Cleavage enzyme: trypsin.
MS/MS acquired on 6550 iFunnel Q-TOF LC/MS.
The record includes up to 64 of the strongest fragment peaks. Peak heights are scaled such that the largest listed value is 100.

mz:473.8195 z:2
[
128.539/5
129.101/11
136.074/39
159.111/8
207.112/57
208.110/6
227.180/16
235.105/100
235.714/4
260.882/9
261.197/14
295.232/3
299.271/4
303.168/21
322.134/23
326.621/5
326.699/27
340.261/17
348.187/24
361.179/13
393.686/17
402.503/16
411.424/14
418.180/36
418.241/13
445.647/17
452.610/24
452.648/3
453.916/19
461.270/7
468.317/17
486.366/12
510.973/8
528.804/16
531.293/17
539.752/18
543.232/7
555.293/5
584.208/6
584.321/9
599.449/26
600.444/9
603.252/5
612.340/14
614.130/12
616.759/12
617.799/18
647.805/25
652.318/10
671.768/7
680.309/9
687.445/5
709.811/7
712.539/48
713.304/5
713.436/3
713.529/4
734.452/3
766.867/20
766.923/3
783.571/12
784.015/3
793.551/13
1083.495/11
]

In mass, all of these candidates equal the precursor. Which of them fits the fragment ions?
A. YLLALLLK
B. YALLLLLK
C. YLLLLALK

B.

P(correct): 99%
Matched peaks:
486.366: y4
599.449: y5
712.539: y6
783.571: y7
235.105: b2
348.187: b3
461.270: b4
687.445: b6
129.101: y1-H2O
207.112: a2
340.261: int. LLL
136.074: imm(Y)